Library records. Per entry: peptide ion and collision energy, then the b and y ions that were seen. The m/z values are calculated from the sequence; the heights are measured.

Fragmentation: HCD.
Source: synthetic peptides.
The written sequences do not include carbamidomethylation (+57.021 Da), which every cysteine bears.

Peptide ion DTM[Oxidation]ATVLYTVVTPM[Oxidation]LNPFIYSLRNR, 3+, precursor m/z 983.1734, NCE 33
175.119:21 <y1>
364.117:36 <b3>
404.725:6 <y6 2+>
435.154:24 <b4>
536.202:20 <b5>
583.327:12 <y9 2+>
635.271:8 <b6>
696.891:7 <y11 2+>
748.355:12 <b7>
818.935:31 <y13 2+>
869.459:29 <y14 2+>
918.993:49 <y15 2+>
968.527:40 <y16 2+>
1019.051:66 <y17 2+>
1068.595:100 <y8>
1100.583:82 <y18 2+>
1157.125:80 <y19 2+>
1206.659:32 <y20 2+>
1257.183:20 <y21 2+>
1292.701:11 <y22 2+>

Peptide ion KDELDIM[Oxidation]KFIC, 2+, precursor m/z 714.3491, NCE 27
179.048:95 <y1>
244.129:19 <b2>
292.133:62 <y2>
373.172:12 <b3>
431.205:1 <b7 2+>
439.201:15 <y3>
486.256:15 <b4>
495.252:3 <b8 2+>
567.296:18 <y4>
568.786:55 <b9 2+>
601.283:31 <b5>
625.328:100 <b10 2+>
827.415:14 <y6>
861.402:18 <b7>
942.442:15 <y7>
989.497:19 <b8>
1055.526:8 <y8>
1136.566:17 <b9>
1184.569:8 <y9>
1249.650:19 <b10>
1299.596:13 <y10>

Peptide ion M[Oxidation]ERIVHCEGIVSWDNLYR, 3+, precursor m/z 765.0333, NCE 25
175.119:9 <y1>
338.182:4 <y2>
391.703:16 <b6 2+>
451.266:2 <y3>
471.718:25 <b7 2+>
526.762:3 <y8 2+>
536.239:33 <b8 2+>
564.750:84 <b9 2+>
565.309:15 <y4>
621.292:92 <b10 2+>
645.339:17 <b5>
670.826:60 <b11 2+>
680.336:16 <y5>
714.342:13 <b12 2+>
756.351:13 <y12 2+>
782.398:26 <b6>
824.880:11 <y13 2+>
864.895:9 <b14 2+>
866.416:30 <y6>
942.428:4 <b7>
953.448:100 <y7>
978.459:5 <b16 2+>
1052.516:78 <y8>
1059.990:4 <b17 2+>
1128.492:4 <b9>
1165.600:8 <y9>
1222.621:20 <y10>
1241.577:4 <b10>
1351.664:10 <y11>
1511.695:4 <y12>

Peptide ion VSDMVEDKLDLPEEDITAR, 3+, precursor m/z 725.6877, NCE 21
175.119:2 <y1>
187.108:8 <b2>
246.156:1 <y2>
302.135:8 <b3>
347.204:3 <y3>
352.682:1 <y6 2+>
433.175:8 <b4>
460.288:3 <y4>
465.730:100 <y8 2+>
509.250:1 <b9 2+>
522.272:9 <y9 2+>
532.244:7 <b5>
566.763:11 <b10 2+>
575.315:6 <y5>
579.786:1 <y10 2+>
623.305:10 <b11 2+>
636.328:1 <y11 2+>
661.286:3 <b6>
671.832:3 <b12 2+>
700.375:2 <y12 2+>
704.357:10 <y6>
736.353:2 <b13 2+>
757.888:5 <y13 2+>
776.313:2 <b7>
800.874:2 <b14 2+>
822.410:22 <y14 2+>
833.400:8 <y7>
858.388:1 <b15 2+>
871.944:19 <y15 2+>
904.408:2 <b8>
914.930:1 <b16 2+>
930.453:44 <y8>
937.464:8 <y16 2+>
965.453:1 <b17 2+>
994.978:19 <y17 2+>
1017.492:2 <b9>
1038.494:13 <y18 2+>
1043.537:3 <y9>
1132.519:14 <b10>
1158.564:2 <y10>
1245.603:29 <b11>
1271.648:1 <y11>

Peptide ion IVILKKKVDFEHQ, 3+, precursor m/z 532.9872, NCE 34
147.076:33 <y1>
213.160:76 <b2>
284.135:42 <y2>
326.244:12 <b3>
412.310:1 <b7 2+>
413.178:6 <y3>
439.328:2 <b4>
451.722:3 <y7 2+>
461.844:1 <b8 2+>
515.769:12 <y8 2+>
519.358:1 <b9 2+>
560.246:19 <y4>
579.817:42 <y9 2+>
636.359:56 <y10 2+>
657.413:2 <b11 2+>
675.273:20 <y5>
692.901:100 <y11 2+>
725.943:7 <b12 2+>
742.435:36 <y12 2+>
774.342:21 <y6>
902.437:30 <y7>
1030.532:27 <y8>
1158.627:10 <y9>
1271.711:3 <y10>
1313.819:1 <b11>

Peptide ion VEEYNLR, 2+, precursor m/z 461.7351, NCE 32
175.119:11 <y1>
229.118:27 <b2>
283.158:1 <y4 2+>
288.203:6 <y2>
358.161:2 <b3>
402.246:11 <y3>
565.309:37 <y4>
694.352:100 <y5>
823.394:64 <y6>

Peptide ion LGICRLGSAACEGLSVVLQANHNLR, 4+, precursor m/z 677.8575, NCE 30
171.113:38 <b2>
175.119:38 <y1>
284.197:12 <b3>
288.203:15 <y2>
426.725:12 <y7 2+>
464.755:14 <b9 2+>
483.267:26 <y8 2+>
532.802:46 <y9 2+>
539.305:27 <y4>
582.336:12 <y10 2+>
600.329:21 <b5>
625.852:57 <y11 2+>
653.348:41 <y5>
673.321:18 <b13 2+>
682.394:13 <y12 2+>
710.905:41 <y13 2+>
724.385:69 <y6>
770.434:12 <b7>
775.426:31 <y14 2+>
852.443:100 <y7>
855.441:21 <y15 2+>
857.466:16 <b8>
865.780:18 <y24 3+>
928.503:43 <b9>
965.528:92 <y8>
999.540:51 <b10>
1064.596:50 <y9>
1163.664:17 <y10>